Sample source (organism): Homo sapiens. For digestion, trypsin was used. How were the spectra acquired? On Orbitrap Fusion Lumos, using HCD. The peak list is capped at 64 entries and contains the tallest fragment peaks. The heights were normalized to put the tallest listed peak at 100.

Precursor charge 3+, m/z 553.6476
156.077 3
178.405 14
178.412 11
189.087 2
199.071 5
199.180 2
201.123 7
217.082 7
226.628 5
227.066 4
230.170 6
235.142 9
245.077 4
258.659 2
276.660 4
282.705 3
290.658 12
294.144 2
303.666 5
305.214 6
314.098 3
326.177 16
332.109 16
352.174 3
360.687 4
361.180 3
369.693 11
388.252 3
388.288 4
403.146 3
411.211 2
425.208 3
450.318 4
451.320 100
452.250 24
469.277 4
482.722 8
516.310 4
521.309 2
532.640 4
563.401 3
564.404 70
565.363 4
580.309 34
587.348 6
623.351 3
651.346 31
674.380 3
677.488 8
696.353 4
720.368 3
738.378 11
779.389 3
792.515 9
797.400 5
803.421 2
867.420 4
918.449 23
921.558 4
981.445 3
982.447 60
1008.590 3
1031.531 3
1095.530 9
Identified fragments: 189.087 = int. SE-CO | 199.071 = int. SE-H2O | 217.082 = int. SE | 227.066 = int. ED-H2O | 245.077 = int. ED | 282.705 = y(2)++ | 305.214 = tag ion | 314.098 = int. SED-H2O | 332.109 = int. SED | 388.252 = y(4)-NH3++ | 403.146 = int. ASED | 451.320 = y(1) | 452.250 = b(1) | 516.310 = b(2)-CH4SO | 564.404 = y(2) | 580.309 = b(2) | 587.348 = b(3)-CH4SO | 623.351 = a(3) | 651.346 = b(3) | 674.380 = b(4)-CH4SO | 677.488 = y(3) | 720.368 = b(4)-H2O | 738.378 = b(4) | 792.515 = y(4) | 803.421 = b(5)-CH4SO | 867.420 = b(5) | 918.449 = b(6)-CH4SO | 921.558 = y(5) | 982.447 = b(6) | 1008.590 = y(6) | 1031.531 = b(7)-CH4SO | 1095.530 = b(7)
Candidate sequences: {"[TMTpro]-M[Oxidation]QASEDLLK[TMTpro]": "high"}
Molecular formula: C59[13C]14H125N13[15N]4O23S | Monoisotopic mass: 1657.9206 Da | Error: +0.2 ppm | Explained intensity: 73% | Backbone bonds with an ion: 8 of 8 | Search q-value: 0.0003 | Residues the ladder does not order: none